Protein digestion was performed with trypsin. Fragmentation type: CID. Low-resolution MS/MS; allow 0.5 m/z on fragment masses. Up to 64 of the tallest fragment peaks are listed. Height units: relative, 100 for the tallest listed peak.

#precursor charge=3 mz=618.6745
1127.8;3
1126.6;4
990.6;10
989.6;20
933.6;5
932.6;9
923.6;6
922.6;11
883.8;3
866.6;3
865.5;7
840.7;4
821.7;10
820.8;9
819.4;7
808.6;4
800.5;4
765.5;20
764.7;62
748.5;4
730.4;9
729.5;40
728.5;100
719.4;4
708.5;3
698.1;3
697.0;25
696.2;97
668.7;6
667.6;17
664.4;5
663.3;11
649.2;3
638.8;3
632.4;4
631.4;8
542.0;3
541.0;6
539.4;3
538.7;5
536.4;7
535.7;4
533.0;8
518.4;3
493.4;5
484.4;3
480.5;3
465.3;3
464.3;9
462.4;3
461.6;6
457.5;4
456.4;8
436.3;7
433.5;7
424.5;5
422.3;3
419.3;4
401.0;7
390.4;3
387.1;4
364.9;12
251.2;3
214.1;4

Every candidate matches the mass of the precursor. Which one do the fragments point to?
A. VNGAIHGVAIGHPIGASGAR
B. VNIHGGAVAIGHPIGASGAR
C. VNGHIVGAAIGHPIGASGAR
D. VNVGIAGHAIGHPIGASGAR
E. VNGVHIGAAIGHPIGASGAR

B
b and y ions matched to peaks: 20 for A, 25 for B, 20 for C, 19 for D and 19 for E.

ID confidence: near certain
Fragment ions: 214.1 = b2 | 364.9 = y8++ | 390.4 = y4 | 436.3 = a4 | 464.3 = b4 | 465.3 = b4 isotope | 493.4 = a5 | 638.8 = y14++ | 667.6 = y15++ | 696.2 = y16++ | 728.5 = y8 | 729.5 = y8 isotope | 748.5 = b8 | 764.7 = y17++ | 819.4 = b9 | 820.8 = y18++ | 865.5 = y9 | 866.6 = y9 isotope | 922.6 = y10 | 923.6 = y10 isotope | 932.6 = b10 | 933.6 = b10 isotope | 989.6 = b11 | 990.6 = b11 isotope | 1126.6 = b12 | 1127.8 = b12 isotope